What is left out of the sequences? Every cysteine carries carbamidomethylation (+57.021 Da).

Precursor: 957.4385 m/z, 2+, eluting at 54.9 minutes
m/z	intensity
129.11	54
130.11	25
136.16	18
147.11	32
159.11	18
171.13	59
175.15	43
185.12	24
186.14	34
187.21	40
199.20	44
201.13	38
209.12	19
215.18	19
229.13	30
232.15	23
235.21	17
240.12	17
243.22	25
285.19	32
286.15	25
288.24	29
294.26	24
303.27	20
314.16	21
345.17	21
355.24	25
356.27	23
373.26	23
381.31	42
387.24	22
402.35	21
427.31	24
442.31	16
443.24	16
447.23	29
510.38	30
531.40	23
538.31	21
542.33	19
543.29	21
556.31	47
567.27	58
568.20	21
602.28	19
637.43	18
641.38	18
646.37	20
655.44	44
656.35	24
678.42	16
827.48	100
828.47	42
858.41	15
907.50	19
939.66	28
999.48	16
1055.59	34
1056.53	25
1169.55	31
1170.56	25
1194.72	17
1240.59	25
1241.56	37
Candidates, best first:
1. TPMGSSLANGGNPYGESFK, probability 99%
Molecular formula: C82H124N22O29S; Calculated mass: 1912.8625 Da; Share of listed intensity explained: 41%; Bonds covered: 11 of 18; Protein match: Acyl-CoA dehydrogenase (MSMEG_5199, A0R2Q7); Residues: 122-140; Protein's organism: Mycolicibacterium smegmatis; Precursor neutral mass: 1912.862 Da
Peaks accounted for: 129.11 -> y1-H2O+, 136.16 -> immonium Y, 147.11 -> y1+, 171.13 -> a2+, 199.20 -> b2+, 294.26 -> y2+, 381.31 -> y3+, 387.24 -> b4+, 510.38 -> y4+, 543.29 -> b6-H2O+, 567.27 -> y5+, 568.20 -> y5+ isotope, 646.37 -> a7+, 827.48 -> y7+, 828.47 -> y7+ isotope, 858.41 -> y17++, 1055.59 -> y10+, 1056.53 -> y10+ isotope, 1169.55 -> y11+, 1170.56 -> y11+ isotope, 1240.59 -> y12+

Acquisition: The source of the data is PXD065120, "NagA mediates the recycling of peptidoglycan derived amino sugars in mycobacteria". Source organism: Mycolicibacterium smegmatis. Whole-cell proteomics of Mycobacterium smegmatis wild type and a nagA deletion mutant grown in 7H9 medium to mid-exponential phase. The study asks how loss of the GlcNAc-6-P deacetylase NagA changes cell wall related protein abundance. Sample details: material: whole cells; medium: Middlebrook 7H9; time: mid-exponential phase (OD600 0.8); genotype: wild type. Digestion of the proteins employed trypsin. Run on Orbitrap Fusion. The fragment scans are low resolution (about ±0.5 m/z).